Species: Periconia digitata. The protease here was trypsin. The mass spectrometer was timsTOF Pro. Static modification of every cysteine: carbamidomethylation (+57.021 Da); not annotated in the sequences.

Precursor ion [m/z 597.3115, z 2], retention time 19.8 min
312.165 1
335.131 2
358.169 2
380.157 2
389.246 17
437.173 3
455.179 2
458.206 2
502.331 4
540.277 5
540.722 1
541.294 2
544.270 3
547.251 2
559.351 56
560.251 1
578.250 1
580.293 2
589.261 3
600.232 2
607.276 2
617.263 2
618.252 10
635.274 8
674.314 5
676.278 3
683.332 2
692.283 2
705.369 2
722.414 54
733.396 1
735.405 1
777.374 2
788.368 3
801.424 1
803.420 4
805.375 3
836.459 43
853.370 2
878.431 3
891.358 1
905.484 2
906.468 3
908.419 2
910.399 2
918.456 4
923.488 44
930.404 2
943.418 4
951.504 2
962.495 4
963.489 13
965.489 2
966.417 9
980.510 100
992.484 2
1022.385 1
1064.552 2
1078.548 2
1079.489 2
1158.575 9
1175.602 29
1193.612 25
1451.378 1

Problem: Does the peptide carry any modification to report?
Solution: No, nothing to report.

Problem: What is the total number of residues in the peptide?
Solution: It contains 12 residues.

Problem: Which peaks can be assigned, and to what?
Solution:
389.25: y3
502.33: y4
559.35: y5
722.41: y6
836.46: y7
923.49: y8
980.51: y9
358.17: b5
635.27: b7
805.38: b9
918.46: b10
905.48: y8-H2O
906.47: y8-NH3
962.50: y9-H2O
963.49: y9-NH3
617.26: b7-H2O
618.25: b7-NH3
607.28: a7
1193.61: precursor
335.13: NYG internal

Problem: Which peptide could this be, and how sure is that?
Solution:
  GGVGSNYGIITR, probability 0.99